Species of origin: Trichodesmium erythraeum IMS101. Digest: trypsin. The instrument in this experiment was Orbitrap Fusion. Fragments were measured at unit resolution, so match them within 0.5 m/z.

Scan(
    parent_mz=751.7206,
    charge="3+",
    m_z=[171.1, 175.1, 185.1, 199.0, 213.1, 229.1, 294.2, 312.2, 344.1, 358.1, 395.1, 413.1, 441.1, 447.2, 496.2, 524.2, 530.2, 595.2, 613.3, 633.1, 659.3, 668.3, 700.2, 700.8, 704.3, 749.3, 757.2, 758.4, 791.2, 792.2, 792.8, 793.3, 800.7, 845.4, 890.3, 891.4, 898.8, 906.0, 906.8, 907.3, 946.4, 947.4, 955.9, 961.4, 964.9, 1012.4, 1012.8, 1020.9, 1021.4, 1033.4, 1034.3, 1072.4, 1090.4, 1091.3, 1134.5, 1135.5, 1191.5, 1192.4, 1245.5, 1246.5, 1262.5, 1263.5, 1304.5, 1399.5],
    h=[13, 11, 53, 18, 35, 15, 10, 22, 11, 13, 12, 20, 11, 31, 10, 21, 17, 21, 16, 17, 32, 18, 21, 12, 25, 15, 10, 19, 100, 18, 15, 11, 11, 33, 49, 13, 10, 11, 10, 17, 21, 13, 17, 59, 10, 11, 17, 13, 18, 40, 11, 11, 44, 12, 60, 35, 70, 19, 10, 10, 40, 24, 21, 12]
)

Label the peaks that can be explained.
- 175.1: y_1
- 185.1: a_2
- 213.1: b_2
- 441.1: b_4
- 496.2: b_9^2
- 530.2: y_4
- 659.3: y_5
- 700.2: y_12^2
- 757.2: y_13^2
- 758.4: y_6
- 792.8: y_14^2
- 845.4: y_7
- 907.3: y_16^2
- 946.4: y_8
- 947.4: y_8+i
- 964.9: y_17^2
- 1021.4: y_18^2
- 1033.4: y_9
- 1034.3: y_9+i
- 1134.5: y_10
- 1135.5: y_10+i
- 1245.5: y_11-NH3
- 1262.5: y_11
- 1263.5: y_11+i
- 1399.5: y_12

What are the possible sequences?
VLLDEVANHQTSTSVENQIR - 99%

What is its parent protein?
Beta-ketoacyl synthase (Tery_3821, Q10Y09), residues 1459 to 1478.

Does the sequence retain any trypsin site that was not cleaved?
No site was missed.

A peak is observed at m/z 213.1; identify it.
mz=213.1; ion=b_2; description=the first 2 residues (VL), charge 1+

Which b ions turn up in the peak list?
b2, b4 and b9.